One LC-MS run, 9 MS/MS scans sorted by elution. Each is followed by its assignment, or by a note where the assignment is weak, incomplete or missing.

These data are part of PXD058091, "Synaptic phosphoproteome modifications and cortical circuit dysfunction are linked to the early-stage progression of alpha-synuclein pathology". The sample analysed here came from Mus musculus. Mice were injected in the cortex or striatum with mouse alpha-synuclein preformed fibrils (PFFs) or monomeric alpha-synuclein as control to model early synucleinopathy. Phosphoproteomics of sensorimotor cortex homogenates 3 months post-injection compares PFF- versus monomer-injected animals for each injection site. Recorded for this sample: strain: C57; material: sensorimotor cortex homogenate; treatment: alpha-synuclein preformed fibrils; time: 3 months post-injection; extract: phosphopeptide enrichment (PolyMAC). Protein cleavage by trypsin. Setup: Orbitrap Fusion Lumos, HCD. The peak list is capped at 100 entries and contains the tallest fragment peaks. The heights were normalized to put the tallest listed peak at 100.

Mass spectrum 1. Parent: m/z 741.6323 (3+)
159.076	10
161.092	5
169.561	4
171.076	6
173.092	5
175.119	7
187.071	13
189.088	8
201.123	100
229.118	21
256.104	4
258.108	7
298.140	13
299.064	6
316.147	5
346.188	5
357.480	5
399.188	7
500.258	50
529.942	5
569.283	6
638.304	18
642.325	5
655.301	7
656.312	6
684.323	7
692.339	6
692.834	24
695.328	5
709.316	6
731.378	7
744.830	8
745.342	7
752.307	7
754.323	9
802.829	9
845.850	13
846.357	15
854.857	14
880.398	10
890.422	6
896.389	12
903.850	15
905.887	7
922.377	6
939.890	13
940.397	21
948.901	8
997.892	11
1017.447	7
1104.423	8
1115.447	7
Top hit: DLSTSDTC[Carbamidomethyl]VEHSHSS[Phospho]PGGGGR [strong, 95%]
Fragment ions: 201.123 is a2, 500.258 is y6, 229.118 is b2, 903.850 is y17^2+, 854.857 is y17-H3PO4^2+, 298.140 is b3-H2O, 997.892 is y19^2+, 880.398 is y10-H3PO4, 802.829 is y15^2+, 948.901 is y19-H3PO4^2+, 189.088 is internal ST, 1017.447 is y11-H3PO4, 175.119 is y1, 1115.447 is y11, 752.307 is y14^2+, 399.188 is b4-H2O, 569.283 is y7-H3PO4, 171.076 is internal ST-H2O, 656.312 is y8-H3PO4, 346.188 is y4, 161.092 is internal ST-CO, 316.147 is b3

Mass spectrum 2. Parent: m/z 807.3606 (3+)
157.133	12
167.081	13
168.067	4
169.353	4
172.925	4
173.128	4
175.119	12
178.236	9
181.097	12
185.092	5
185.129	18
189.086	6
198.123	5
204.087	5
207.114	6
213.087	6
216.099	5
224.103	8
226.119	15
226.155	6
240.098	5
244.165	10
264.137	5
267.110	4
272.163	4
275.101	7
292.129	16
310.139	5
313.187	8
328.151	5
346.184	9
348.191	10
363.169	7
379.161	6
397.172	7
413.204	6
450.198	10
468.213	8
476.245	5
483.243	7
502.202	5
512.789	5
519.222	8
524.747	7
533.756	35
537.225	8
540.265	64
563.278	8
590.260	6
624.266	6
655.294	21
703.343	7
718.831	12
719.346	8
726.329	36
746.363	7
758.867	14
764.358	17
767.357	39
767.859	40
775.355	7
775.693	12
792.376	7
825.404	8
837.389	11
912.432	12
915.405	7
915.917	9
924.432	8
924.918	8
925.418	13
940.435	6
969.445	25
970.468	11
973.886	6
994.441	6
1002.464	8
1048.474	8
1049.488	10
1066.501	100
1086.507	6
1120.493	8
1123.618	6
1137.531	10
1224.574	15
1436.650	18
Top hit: IAYQSSAS[Phospho]PPDSAPGSVANGHGGGR [weak, 40%]; else IAYQSSASPPDS[Phospho]APGSVANGHGGGR [very weak, 15%]; else IAYQSS[Phospho]ASPPDSAPGSVANGHGGGR [very weak, 15%]; else IAYQSSASPPDSAPGS[Phospho]VANGHGGGR [very weak, 15%]
The doubt is over which residue is modified.
Fragment ions, taking the likeliest candidate: 540.265 is y6, 185.129 is b2, 157.133 is a2, 175.119 is y1, 348.191 is b3, 346.184 is y4, 1048.474 is y12-NH3, 563.278 is b5, 483.243 is y5, 703.343 is b7-H2O, 363.169 is y8^2+, 524.747 is y12-NH3^2+, 476.245 is b4

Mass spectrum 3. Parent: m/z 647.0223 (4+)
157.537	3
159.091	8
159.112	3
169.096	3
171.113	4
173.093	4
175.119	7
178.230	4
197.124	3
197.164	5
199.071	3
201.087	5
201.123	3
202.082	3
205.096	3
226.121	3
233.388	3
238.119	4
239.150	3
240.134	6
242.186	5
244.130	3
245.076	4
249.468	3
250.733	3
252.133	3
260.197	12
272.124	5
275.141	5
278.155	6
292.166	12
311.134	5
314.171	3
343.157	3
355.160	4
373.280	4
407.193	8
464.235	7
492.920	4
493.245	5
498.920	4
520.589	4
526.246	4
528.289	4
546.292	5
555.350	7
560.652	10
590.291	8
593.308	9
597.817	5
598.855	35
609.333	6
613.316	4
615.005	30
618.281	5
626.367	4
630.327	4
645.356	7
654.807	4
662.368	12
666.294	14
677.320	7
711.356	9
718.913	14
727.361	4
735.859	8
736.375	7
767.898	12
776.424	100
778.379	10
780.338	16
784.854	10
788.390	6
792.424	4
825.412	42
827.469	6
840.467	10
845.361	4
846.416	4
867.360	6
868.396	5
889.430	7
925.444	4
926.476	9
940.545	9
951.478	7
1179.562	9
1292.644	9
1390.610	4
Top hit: KIAELEEERSQGS[Phospho]T[Phospho]SNSDWMK [weak, 40%]; else KIAELEEERS[Phospho]QGS[Phospho]TSNSDWMK [very weak, 25%]; else KIAELEEERSQGS[Phospho]TS[Phospho]NSDWMK [very weak, 10%]; else KIAELEEERS[Phospho]QGST[Phospho]SNSDWMK [very weak, 5%]
The doubt is over which residue is modified.
Fragment ions, taking the likeliest candidate: 780.338 is y6, 666.294 is y5, 593.308 is b10^2+, 159.091 is W immonium, 555.350 is b5, 464.235 is y3, 278.155 is y2, 867.360 is y7, 242.186 is b2, 925.444 is b8-NH3

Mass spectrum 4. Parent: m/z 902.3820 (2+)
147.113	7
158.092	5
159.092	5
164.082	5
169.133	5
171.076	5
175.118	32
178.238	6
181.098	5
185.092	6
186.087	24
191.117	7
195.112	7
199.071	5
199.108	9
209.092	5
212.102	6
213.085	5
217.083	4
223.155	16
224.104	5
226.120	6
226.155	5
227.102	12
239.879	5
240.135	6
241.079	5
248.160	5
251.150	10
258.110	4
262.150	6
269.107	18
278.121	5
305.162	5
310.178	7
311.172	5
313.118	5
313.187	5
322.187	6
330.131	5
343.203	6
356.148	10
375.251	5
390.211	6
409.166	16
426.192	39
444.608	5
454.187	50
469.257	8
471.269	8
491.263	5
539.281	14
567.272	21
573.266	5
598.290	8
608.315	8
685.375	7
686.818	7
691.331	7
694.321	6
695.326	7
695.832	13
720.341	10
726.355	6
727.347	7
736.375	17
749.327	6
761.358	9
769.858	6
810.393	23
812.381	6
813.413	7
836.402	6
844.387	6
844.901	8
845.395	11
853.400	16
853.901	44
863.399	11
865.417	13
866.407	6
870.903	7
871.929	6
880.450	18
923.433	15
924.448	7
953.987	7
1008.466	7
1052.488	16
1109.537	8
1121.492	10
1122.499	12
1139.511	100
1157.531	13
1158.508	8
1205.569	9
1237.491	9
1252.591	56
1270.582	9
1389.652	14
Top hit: ANMHISES[Phospho]QQEFFR [strong, 95%]
Fragment ions: 1139.511 is y9-H3PO4, 1252.591 is y10-H3PO4, 454.187 is b4, 426.192 is a4, 175.118 is y1, 186.087 is b2, 567.272 is b5, 853.400 is prec-H3PO4^2+, 1052.488 is y8-H3PO4, 923.433 is y7-H3PO4, 1389.652 is y11-H3PO4, 1237.491 is y9, 598.290 is y4, 469.257 is y3, 695.326 is y11-H3PO4^2+, 322.187 is y2, 726.355 is y5, 836.402 is y6-H2O, 158.092 is a2, 305.162 is y2-NH3

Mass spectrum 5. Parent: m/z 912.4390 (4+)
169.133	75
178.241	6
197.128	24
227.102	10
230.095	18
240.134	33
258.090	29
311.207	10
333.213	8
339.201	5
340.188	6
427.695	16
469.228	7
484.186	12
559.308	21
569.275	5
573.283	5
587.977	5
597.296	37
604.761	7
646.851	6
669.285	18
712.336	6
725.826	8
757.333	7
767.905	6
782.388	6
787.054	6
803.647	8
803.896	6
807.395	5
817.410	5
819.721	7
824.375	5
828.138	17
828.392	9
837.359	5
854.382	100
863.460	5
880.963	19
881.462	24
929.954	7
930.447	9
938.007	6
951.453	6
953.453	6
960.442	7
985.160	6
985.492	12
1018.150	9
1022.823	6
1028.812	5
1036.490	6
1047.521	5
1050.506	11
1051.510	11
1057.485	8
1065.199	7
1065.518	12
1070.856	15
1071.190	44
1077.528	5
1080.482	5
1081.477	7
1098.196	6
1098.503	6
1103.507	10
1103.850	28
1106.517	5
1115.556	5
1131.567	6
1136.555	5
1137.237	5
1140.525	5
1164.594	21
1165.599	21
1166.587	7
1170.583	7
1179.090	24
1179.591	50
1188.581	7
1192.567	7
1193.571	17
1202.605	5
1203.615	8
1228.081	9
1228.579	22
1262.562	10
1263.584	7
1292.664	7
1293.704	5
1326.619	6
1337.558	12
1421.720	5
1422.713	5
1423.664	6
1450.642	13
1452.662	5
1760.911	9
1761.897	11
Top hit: AAPVPC[Carbamidomethyl]PERVDPPC[Carbamidomethyl]ELPELEKPERGPS[Phospho]PESVK [strong, 90%]
Fragment ions: 1179.591 is y21-H3PO4^2+ iso1, 240.134 is b3, 1103.850 is y28^3+ iso1, 1179.090 is y21-H3PO4^2+, 881.462 is y16-H3PO4^2+ iso1, 1228.579 is y21^2+ iso1, 1165.599 is y11-H3PO4 iso1, 1164.594 is y11-H3PO4, 559.308 is y5, 880.963 is y16-H3PO4^2+, 1103.507 is y28^3+, 1262.562 is y11, 311.207 is a4, 1760.911 is y16-H3PO4, 1228.081 is y21^2+, 930.447 is y16^2+ iso1, 333.213 is y3, 1192.567 is b11, 929.954 is y16^2+, 767.905 is y14-H3PO4^2+, 646.851 is y12-H3PO4^2+, 1326.619 is y23-NH3^2+, 1036.490 is y9, 339.201 is b4, 1422.713 is y13-H3PO4 iso1, 1136.555 is y29^3+, 1421.720 is y13-H3PO4

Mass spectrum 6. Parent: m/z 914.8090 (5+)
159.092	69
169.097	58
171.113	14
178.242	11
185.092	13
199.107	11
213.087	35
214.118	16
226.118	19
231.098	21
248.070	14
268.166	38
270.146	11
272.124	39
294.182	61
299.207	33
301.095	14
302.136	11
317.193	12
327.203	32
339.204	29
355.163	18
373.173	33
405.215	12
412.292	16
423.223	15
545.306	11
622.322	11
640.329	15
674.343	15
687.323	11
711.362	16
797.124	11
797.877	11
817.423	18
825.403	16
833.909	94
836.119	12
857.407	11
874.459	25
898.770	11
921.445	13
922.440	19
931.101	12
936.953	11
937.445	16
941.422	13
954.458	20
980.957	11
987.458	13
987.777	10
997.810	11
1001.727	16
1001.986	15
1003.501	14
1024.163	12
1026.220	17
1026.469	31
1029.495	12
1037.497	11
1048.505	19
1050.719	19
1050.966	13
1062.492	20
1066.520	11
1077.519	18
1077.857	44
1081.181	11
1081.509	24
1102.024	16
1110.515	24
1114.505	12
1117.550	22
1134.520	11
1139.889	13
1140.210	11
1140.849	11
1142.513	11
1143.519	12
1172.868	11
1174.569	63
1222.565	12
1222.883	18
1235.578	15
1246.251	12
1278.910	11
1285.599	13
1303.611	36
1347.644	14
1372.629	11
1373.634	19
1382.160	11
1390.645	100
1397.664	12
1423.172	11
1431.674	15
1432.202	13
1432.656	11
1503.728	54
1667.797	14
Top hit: AAETPAVASC[Carbamidomethyl]WS[Phospho]GPQVS[Phospho]PEHKELSHSPPRENSFESSLEFK [very weak, 30%]; else AAETPAVAS[Phospho]C[Carbamidomethyl]WSGPQVS[Phospho]PEHKELSHSPPRENSFESSLEFK [very weak, 15%]; else AAETPAVASC[Carbamidomethyl]WS[Phospho]GPQVSPEHKELSHS[Phospho]PPRENSFESSLEFK [very weak, 15%]; else AAETPAVAS[Phospho]C[Carbamidomethyl]WSGPQVSPEHKELSHS[Phospho]PPRENSFESSLEFK [very weak, 10%]
The doubt is over which residue is modified.
Fragment ions, taking the likeliest candidate: 1390.645 is y24-H3PO4^2+, 833.909 is y14^2+, 159.092 is W immonium, 1174.569 is y20^2+, 294.182 is y2, 272.124 is b3, 268.166 is internal PAV, 373.173 is b4, 339.204 is internal PAVA, 1110.515 is y19^2+, 355.163 is b4-H2O, 1102.024 is y19-NH3^2+, 937.445 is y16-NH3^2+, 711.362 is b8, 825.403 is y14-NH3^2+, 640.329 is b7, 423.223 is y3, 1347.644 is y23-NH3^2+, 405.215 is y3-H2O, 1037.497 is y18-NH3^2+, 936.953 is y16-H2O^2+, 622.322 is b7-H2O, 980.957 is y17-NH3^2+, 270.146 is internal TPA, 302.136 is internal AET
Apparently also in the isolation window: GVGIISEGNETVEDIAAR/2 at m/z 915.47, with 214.118 is b3, 317.193 is y3, 327.203 is b4, 545.306 is y5, 674.343 is y6, 874.459 is y8, 1003.501 is y9, 1117.550 is y10, 1303.611 is y12, 1503.728 is y14

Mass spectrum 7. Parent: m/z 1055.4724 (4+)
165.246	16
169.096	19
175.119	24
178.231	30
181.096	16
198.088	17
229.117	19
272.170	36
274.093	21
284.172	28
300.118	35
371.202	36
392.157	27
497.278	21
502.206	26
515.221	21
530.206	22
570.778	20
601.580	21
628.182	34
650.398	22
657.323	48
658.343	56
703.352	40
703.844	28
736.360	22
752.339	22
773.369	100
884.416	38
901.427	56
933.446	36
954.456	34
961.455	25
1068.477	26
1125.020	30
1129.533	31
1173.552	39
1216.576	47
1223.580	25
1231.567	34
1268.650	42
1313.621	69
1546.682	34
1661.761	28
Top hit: QS[Phospho]PDHPTLGASVLHITENGPTEVDYS[Phospho]PSDIQDSSLSHK [very weak, 15%]; else QS[Phospho]PDHPTLGAS[Phospho]VLHITENGPTEVDYSPSDIQDSSLSHK [very weak, 5%]; else QSPDHPTLGASVLHIT[Phospho]ENGPTEVDYS[Phospho]PSDIQDSSLSHK [very weak, 5%]; else QSPDHPTLGASVLHITENGPT[Phospho]EVDYS[Phospho]PSDIQDSSLSHK [very weak, 5%]
The doubt is over which residue is modified.
Fragment ions, taking the likeliest candidate: 773.369 is y7, 1313.621 is y12, 901.427 is y8, 658.343 is y6, 657.323 is y12^2+, 1216.576 is y11, 884.416 is y8-NH3, 371.202 is y3, 300.118 is internal PSD, 628.182 is b5-NH3, 1129.533 is y10, 284.172 is y2, 752.339 is b14-NH3^2+, 229.117 is internal EV, 198.088 is b2-H3PO4

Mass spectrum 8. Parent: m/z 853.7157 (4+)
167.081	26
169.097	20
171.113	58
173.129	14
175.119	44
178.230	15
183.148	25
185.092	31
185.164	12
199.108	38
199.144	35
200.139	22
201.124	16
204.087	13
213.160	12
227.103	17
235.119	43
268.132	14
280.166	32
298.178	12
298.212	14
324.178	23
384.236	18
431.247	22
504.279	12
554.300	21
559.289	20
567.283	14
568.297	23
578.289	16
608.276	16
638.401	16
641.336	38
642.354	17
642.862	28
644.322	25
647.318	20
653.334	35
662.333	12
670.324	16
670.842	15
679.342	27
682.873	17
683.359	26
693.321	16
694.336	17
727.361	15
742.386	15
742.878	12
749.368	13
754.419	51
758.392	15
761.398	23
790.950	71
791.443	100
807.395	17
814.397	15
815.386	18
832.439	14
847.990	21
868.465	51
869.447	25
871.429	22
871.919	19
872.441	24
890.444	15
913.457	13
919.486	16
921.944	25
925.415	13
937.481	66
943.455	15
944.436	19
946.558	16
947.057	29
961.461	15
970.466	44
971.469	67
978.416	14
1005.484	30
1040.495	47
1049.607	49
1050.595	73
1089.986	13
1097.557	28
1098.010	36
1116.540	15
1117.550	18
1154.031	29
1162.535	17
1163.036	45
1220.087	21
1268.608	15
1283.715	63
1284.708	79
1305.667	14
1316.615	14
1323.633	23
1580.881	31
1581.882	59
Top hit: NIRQEINS[Phospho]PTSTVVVIPSIPHPSLNHGLLAK [strong, 85%]
Fragment ions: 1284.708 is y12 iso1, 790.950 is y15^2+, 937.481 is b8-H3PO4, 1283.715 is y12, 1581.882 is y15 iso1, 754.419 is b6, 868.465 is b7, 1049.607 is y10, 641.336 is b5, 280.166 is internal IPS-H2O, 1580.881 is y15, 947.057 is y18^2+ iso1, 568.297 is b10-H3PO4^2+, 761.398 is b14-H3PO4^2+, 200.139 is a2, 384.236 is b3, 642.354 is y12^2+, 201.124 is y2-NH3, 608.276 is b10-H2O^2+, 946.558 is y18^2+, 638.401 is y6, 298.212 is internal VVV, 662.333 is b12-H3PO4^2+, 298.178 is internal IPS

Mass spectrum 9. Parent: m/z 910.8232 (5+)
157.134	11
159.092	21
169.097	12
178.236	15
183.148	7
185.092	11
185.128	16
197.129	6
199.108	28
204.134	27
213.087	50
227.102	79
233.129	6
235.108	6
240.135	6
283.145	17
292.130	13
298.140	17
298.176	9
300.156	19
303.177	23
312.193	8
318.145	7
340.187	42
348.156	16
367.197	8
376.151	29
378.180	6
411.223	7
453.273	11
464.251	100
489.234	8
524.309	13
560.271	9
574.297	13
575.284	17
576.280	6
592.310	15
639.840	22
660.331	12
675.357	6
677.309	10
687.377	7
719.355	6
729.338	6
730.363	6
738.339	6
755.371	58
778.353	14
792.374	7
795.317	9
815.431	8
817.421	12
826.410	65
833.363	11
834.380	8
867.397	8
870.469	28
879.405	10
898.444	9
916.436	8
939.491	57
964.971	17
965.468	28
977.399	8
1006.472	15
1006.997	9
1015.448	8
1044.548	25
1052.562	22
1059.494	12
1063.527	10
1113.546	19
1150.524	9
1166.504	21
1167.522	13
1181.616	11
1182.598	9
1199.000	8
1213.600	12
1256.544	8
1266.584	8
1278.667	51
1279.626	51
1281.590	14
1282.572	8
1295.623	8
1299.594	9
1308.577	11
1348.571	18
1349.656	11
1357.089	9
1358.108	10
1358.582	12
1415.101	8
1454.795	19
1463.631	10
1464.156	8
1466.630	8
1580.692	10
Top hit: IADFGMC[Carbamidomethyl]KENIWDGVTTKTFC[Carbamidomethyl]GT[Phospho]PDYIAPEIIAYQPYGK [weak, 45%]; else IADFGMC[Carbamidomethyl]KENIWDGVT[Phospho]TKTFC[Carbamidomethyl]GTPDYIAPEIIAYQPYGK [very weak, 15%]; else IADFGMC[Carbamidomethyl]KENIWDGVTT[Phospho]KTFC[Carbamidomethyl]GTPDYIAPEIIAYQPYGK [very weak, 10%]; else IADFGMC[Carbamidomethyl]KENIWDGVTTKT[Phospho]FC[Carbamidomethyl]GTPDYIAPEIIAYQPYGK [very weak, 10%]
The doubt is over which residue is modified.
Fragment ions, taking the likeliest candidate: 464.251 is y4, 826.410 is y7, 755.371 is y6, 939.491 is y8, 1278.667 is y11, 340.187 is internal PEI, 376.151 is internal PDY, 204.134 is y2, 1052.562 is y9, 639.840 is y11^2+, 159.092 is W immonium, 1166.504 is b10, 300.156 is b3, 1348.571 is b23-NH3^2+, 298.140 is internal APE, 575.284 is y5-NH3, 185.128 is b2, 592.310 is y5, 524.309 is internal PEIIA, 453.273 is internal PEII, 1181.616 is y10, 157.134 is a2, 1580.692 is b13, 1357.089 is b23^2+, 795.317 is b7, 560.271 is internal PDYIA, 367.197 is y3, 1266.584 is b22^2+, 489.234 is internal PDYI, 411.223 is internal IAPE, 318.145 is internal PYG, 675.357 is y12^2+, 738.339 is y6-NH3